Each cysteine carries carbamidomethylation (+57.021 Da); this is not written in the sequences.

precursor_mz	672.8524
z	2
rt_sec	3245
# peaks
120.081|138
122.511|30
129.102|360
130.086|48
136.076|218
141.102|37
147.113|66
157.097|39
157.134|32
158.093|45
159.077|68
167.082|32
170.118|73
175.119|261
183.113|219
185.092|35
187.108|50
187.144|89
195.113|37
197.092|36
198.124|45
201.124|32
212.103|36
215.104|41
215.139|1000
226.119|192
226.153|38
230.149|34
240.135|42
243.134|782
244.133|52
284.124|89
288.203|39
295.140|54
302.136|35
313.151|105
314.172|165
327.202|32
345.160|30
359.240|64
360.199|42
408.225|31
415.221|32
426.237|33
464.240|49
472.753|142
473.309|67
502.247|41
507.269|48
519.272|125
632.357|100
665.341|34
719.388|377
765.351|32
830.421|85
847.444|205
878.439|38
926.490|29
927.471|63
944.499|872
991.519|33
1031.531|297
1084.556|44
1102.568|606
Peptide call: VE[Methyl]ASPQSLCALR [90%]
Calculated monoisotopic mass: 1343.6867 Da | Explained intensity: 81% | Measured neutral mass: 1343.690 Da | Order taken from the database: V1-E2
Fragment assignments:
ion	m/z
internal SP-CO	157.097
y_1-NH3	158.093
internal AS	159.077
internal SP-H2O	167.082
y_1	175.119
internal SL-H2O	183.113
internal SP	185.092
internal E[Methyl]A-CO	187.108
internal E[Methyl]A-H2O	197.092
internal PQ-CO	198.124
internal SL	201.124
internal E[Methyl]A	215.104
a_2	215.139
internal PQ	226.119
b_2	243.134
internal E[Methyl]AS-H2O	284.124
y_2	288.203
internal SPQ-H2O	295.140
internal E[Methyl]AS	302.136
internal SPQ	313.151
b_3	314.172
internal LCA	345.160
y_3	359.240
y_6(2+)	360.199
y_7-H2O(2+)	415.221
internal PQSL	426.237
y_8-NH3(2+)	464.240
y_8(2+)	472.753
y_4-NH3	502.247
y_9-H2O(2+)	507.269
y_4	519.272
y_5	632.357
y_6	719.388
y_7-NH3	830.421
y_7	847.444
y_8-H2O	926.490
y_8-NH3	927.471
y_8	944.499
y_9	1031.531
y_10-H2O	1084.556
y_10	1102.568

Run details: The digesting enzyme was trypsin. Setup: Q Exactive, HCD.